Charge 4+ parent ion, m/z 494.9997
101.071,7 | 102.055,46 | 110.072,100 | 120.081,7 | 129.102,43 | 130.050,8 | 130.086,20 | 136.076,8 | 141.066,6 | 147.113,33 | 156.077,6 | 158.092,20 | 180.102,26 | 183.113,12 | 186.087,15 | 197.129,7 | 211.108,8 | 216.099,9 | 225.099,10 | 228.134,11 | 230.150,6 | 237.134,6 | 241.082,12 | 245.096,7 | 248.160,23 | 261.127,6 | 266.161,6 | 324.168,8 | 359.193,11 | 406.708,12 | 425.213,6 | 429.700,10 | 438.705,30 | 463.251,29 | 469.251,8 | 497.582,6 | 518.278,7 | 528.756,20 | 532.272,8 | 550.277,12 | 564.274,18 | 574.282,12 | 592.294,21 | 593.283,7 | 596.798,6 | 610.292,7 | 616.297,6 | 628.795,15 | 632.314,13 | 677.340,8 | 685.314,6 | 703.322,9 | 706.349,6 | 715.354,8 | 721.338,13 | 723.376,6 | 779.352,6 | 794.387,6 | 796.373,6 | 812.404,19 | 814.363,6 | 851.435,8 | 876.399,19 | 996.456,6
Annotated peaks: 147.113 y1 +K, 469.251 y5, 632.314 y6 +Y, 779.352 y7 +M[Oxidation], 876.399 y8 +P, 438.705 y8^2, 677.340 y12^2, 497.582 y13^3 +H, 228.134 b2 +IN, 723.376 b7, 129.102 y1-H2O, 130.086 y1-NH3, 266.161 y2-H2O, 324.168 y3-NH3, 715.354 y7-CH4SO, 812.404 y8-CH4SO, 406.708 y8-CH4SO^2, 211.108 b2-NH3, 706.349 b7-NH3, 186.087 internal-GAG, 425.213 internal-TSHV, 101.071 Imm-Q, 110.072 Imm-H, 136.076 Imm-Y
Interpretation: INATSHVIQHPM[Oxidation]YGAGHK, probability 99%
Mods: oxidation on M12 | Share of listed intensity explained: 47% | Protein: Dual E2 ubiquitin-conjugating enzyme/E3 ubiquitin-protein ligase BIRC6 (BIRC6, Q9NR09) | Residues: 3837-3854 | Taxon: Homo sapiens | Measured neutral mass: 1975.970 Da | Residues whose order the peaks leave open: I1-N2, A3-S5, I8-H10, G14-H17

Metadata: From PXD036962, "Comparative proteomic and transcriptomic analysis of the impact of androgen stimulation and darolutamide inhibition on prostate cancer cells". In terms of species, the sample is from Homo sapiens. Sample conditions: strain: VCaP; material: prostate cancer cell line. Protein digestion was performed with trypsin. Setup: Q Exactive Plus, HCD.